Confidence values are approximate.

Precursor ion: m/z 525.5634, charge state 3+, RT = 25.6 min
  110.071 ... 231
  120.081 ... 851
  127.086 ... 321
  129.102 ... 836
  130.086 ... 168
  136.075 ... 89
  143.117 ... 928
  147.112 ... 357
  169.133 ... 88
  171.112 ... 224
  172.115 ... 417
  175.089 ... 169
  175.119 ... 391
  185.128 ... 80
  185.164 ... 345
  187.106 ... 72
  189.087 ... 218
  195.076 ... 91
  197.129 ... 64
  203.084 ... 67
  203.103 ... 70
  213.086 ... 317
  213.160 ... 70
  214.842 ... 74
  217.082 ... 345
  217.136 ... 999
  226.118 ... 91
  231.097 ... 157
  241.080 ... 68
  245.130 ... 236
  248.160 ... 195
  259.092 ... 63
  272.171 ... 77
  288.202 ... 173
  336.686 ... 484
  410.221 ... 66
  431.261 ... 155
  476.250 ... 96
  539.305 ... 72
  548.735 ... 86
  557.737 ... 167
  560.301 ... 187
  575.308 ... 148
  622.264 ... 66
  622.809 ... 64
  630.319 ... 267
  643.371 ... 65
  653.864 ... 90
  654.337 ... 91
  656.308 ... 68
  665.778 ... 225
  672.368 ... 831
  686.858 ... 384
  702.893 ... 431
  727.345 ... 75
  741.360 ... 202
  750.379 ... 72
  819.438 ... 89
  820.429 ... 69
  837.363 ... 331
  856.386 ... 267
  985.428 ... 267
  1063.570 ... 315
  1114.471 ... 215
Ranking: {"MLSEEEDSDNHLR": "99%"}
PTMs: none; Calculated monoisotopic mass: 1573.6678 Da; Error: +0.3 ppm; Cleavages seen: 10 of 12; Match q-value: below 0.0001; Order not fixed by the main ion series: M1-L2, N10-H11
Marked peaks:
y1	175.119
y2	288.202
y4	539.305
y5	654.337
y6	741.360
y7	856.386
y8	985.428
y9	1114.471
y9^2	557.737
y10^2	622.264
y11^2	665.778
b2	245.130
y9-H2O^2	548.735
a2	217.136
imm. H	110.071

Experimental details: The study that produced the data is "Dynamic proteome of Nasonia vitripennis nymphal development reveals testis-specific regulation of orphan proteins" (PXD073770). The sample was taken from Nasonia vitripennis. The protein sample was treated with trypsin for digestion. Instrument = Q Exactive HF.